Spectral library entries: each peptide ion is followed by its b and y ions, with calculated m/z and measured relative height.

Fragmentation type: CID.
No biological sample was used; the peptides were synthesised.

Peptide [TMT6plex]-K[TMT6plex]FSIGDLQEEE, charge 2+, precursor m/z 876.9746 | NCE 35
496.321|3 <b5 2+>
534.204|1 <y4>
553.834|100 <b6 2+>
587.428|13 <b1>
610.376|24 <b7 2+>
647.288|3 <y5>
674.405|74 <b8 2+>
734.497|7 <b2>
738.927|98 <b9 2+>
803.448|80 <b10 2+>
819.337|2 <y7>
821.529|9 <b3>
932.421|2 <y8>
934.613|14 <b4>
991.634|5 <b5>
1019.453|2 <y9>
1106.661|37 <b6>
1166.521|2 <y10>
1219.745|16 <b7>
1347.804|8 <b8>
1476.846|2 <b9>

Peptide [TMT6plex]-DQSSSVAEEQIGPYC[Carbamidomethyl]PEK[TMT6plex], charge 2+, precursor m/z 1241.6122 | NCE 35
376.276|9 <y1>
473.256|3 <b2>
505.318|3 <y2>
560.288|4 <b3>
602.371|34 <y3>
647.320|5 <b4>
734.352|10 <b5>
762.402|24 <y4>
833.420|22 <b6>
874.940|1 <y13 2+>
904.457|19 <b7>
925.465|3 <y5>
1005.488|2 <y16 2+>
1022.518|35 <y6>
1033.500|26 <b8>
1069.517|1 <y17 2+>
1079.539|100 <y7>
1162.542|27 <b9>
1192.623|28 <y8>
1290.601|24 <b10>
1320.682|8 <y9>
1403.685|39 <b11>
1449.724|15 <y10>
1460.707|17 <b12>
1578.767|8 <y11>
1649.804|12 <y12>
1720.823|8 <b14>
1748.873|6 <y13>
1835.905|4 <y14>
1880.853|9 <b15>
1922.937|1 <y15>

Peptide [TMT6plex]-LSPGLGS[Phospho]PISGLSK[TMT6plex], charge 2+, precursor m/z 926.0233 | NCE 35
343.254|54 <b1>
376.276|97 <y1>
430.286|69 <b2>
463.308|48 <y2>
527.339|13 <b3>
549.294|3 <y8 2+>
576.392|21 <y3>
577.805|12 <y9 2+>
584.361|18 <b4>
633.413|43 <y4>
634.347|15 <y10 2+>
662.857|31 <y11 2+>
697.445|25 <b5>
711.384|22 <y12 2+>
720.445|75 <y5>
754.466|39 <b6>
754.900|18 <y13 2+>
833.529|33 <y6>
930.582|100 <y7>
1018.517|10 <b8>
1097.581|10 <y8>
1131.601|31 <b9>
1154.602|10 <y9>
1218.633|12 <b10>
1267.686|10 <y10>
1275.655|7 <b11>
1324.708|54 <y11>
1388.739|13 <b12>
1421.760|49 <y12>
1475.771|24 <b13>
1508.792|22 <y13>